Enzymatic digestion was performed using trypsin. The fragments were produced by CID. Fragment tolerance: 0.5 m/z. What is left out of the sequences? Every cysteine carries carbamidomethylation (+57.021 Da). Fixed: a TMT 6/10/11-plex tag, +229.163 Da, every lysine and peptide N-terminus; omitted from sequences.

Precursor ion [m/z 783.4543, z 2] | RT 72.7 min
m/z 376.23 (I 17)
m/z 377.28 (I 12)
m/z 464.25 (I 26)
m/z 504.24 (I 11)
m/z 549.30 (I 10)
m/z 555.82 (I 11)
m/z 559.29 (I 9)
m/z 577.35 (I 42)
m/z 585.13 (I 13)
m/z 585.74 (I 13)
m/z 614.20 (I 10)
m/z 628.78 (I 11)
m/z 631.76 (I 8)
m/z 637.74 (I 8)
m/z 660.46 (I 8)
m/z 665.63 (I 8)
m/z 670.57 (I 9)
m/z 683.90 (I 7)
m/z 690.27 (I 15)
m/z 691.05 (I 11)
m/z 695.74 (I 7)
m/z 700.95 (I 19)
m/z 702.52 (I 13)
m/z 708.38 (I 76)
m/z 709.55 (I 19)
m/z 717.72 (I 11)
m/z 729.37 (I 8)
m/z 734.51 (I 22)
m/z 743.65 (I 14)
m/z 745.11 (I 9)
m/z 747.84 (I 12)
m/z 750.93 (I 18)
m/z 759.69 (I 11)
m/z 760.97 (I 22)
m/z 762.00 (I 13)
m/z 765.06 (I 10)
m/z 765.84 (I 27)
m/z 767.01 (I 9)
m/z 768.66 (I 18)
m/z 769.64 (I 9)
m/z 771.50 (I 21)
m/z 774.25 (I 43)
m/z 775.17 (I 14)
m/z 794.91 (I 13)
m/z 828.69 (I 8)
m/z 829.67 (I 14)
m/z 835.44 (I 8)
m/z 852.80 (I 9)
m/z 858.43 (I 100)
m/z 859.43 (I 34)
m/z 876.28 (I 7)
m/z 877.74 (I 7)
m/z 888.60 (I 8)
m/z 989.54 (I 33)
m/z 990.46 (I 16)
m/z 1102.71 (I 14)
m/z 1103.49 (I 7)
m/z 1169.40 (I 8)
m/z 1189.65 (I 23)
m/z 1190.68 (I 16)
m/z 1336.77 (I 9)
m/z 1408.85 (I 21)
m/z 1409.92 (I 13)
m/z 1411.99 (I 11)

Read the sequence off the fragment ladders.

Neutral mass 1564.894 Da (precursor m/z 783.4543, 2+).

y ions, from the C-terminus, starting at water plus a proton (19.018):
y1 376.23: +357.21 = K(+229.16)
y2 504.24: +128.01 = Q
y? 858.43: +354.19 = residues not identified by this step
y? 989.54: +131.11 = M
y? 1102.71: +113.17 = L/I
y? 1189.65: +86.94 = S
Going from the last y ion to the whole peptide (MH+): 376.25 = F with the terminal +229.16

We read the b series from the N-terminus, starting from a proton (1.007):
b2 464.25: +463.24 = tentatively A + Y, or F + S, or H + P, or M(+15.99) + S, after taking off the terminal +229.16, order unknown
b3 577.35: +113.10 = L/I
b4 708.38: +131.03 = M
b6 876.28: +167.90 = tentatively A + P, order unknown
Whole peptide (MH+, less water) minus the last b ion: 671.61 = residues not identified by this step

From b 876.28, y 504.24 and the neutral mass: 186.39 = W

That gives FSLM<167.90>WQK; these steps do not settle the rest. L is written for L/I.

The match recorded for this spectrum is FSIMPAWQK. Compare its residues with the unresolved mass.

167.90: PA, 168.090 by calculation
The peptide's calculated mass is 1564.884 Da.

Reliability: very high, 99%
Identified fragments: y1 (376.23), b2 (464.25), y2 (504.24), a3 (549.30), b3-H2O (559.29), b3 (577.35), y3 or b4-H2O (690.27), b4 (708.38), b4 isotope (709.55), prec-H2O^2 (774.25), y5 (858.43), y5 isotope (859.43), b6 (876.28), y6 (989.54), y6 isotope (990.46), y7 (1102.71), y8 (1189.65)